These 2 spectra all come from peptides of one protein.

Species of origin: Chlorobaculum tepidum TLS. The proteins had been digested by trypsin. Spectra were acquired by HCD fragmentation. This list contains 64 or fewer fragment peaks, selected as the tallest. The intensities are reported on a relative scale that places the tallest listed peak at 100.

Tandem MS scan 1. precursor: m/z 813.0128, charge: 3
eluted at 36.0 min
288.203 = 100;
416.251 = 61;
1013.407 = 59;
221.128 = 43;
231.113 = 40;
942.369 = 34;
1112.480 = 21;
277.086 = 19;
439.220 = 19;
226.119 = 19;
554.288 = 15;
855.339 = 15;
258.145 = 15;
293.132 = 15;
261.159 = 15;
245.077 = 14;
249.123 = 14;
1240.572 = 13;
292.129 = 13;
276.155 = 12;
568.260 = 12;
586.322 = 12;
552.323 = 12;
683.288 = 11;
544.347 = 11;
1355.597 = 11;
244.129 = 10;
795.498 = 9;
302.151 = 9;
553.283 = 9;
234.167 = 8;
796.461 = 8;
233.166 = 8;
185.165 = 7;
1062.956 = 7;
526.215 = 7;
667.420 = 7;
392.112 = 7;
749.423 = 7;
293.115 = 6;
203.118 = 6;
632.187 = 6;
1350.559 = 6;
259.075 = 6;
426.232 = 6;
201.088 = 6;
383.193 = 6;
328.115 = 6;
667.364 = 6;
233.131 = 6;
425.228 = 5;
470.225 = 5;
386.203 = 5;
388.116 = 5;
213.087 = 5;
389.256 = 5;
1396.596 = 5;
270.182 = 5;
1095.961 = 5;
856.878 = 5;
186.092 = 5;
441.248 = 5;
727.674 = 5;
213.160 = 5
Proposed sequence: FTAEM(+15.99)EDELDKVASGDDEYEK
Conf.: confident
Runners-up: none in contention
Annotated peaks: 1013.41: y9, 221.13: a2, 231.11: b2-H2O, 942.37: y8, 1112.48: y10, 439.22: y3, 855.34: y7, 258.15: y2-H2O, 249.12: b2, 1240.57: y11, 276.16: y2, 568.26: y4, 683.29: y5, 1355.60: y12, 302.15: b3-H2O, 392.11: internal-M(+15.99)ED, 856.88: y15^2+

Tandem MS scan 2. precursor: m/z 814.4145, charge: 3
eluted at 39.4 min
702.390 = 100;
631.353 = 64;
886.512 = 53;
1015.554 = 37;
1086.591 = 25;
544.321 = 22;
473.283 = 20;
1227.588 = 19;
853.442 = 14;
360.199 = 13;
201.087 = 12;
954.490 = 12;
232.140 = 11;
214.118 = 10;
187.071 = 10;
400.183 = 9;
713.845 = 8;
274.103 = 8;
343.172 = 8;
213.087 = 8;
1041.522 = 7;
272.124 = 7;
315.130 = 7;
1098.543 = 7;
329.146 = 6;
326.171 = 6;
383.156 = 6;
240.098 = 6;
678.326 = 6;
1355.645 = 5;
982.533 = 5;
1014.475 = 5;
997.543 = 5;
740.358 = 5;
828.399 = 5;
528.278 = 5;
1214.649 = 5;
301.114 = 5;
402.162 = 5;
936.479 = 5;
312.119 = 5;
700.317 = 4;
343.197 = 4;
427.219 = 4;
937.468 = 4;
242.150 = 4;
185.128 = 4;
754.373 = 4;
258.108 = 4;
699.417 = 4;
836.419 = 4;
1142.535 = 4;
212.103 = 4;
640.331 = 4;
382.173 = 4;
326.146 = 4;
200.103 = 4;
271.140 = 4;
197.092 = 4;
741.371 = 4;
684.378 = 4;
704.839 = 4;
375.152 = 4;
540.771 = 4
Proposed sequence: VNGEKPDITSGEQAEAIASAIQGR
Conf.: confident
Runners-up: none in contention
Annotated peaks: 702.39: y7, 631.35: y6, 886.51: y9, 1015.55: y10, 1086.59: y11, 544.32: y5, 473.28: y4, 1227.59: b12, 853.44: b8, 360.20: y3, 201.09: internal-AE, 954.49: b9, 232.14: y2, 214.12: b2, 187.07: internal-GE, 400.18: b4, 713.85: b14^2+, 274.10: internal-SGE, 343.17: y3-NH3, 213.09: internal-PD, 1041.52: b10, 272.12: internal-AEA, 315.13: internal-GEQ, 1098.54: b11, 329.15: internal-EQA, 326.17: internal-PDI, 383.16: b4-NH3, 240.10: internal-EQ-H2O, 678.33: b13^2+, 1355.65: b13, 997.54: y10-H2O, 740.36: b7, 528.28: b5, 1214.65: y12, 301.11: internal-NGE, 402.16: internal-SGEQ, 936.48: b9-H2O, 343.20: internal-AIAS, 427.22: internal-PDIT, 937.47: b9-NH3, 242.15: internal-IQ, 185.13: internal-AI, 258.11: internal-EQ, 836.42: b8-NH3, 382.17: b4-H2O, 200.10: internal-QA, 271.14: b3, 197.09: b2-NH3, 684.38: y7-H2O, 704.84: b14-H2O^2+, 375.15: internal-TSGE, 540.77: b11-H2O^2+

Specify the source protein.
DNA topoisomerase 1 (topA, Q8KGB3).

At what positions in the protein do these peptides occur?
VNGEKPDITSGEQAEAIASAIQGR (222-245), FTAEMEDELDKVASGDDEYEK (549-569).

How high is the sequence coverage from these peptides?
45 out of 799 residues (6%).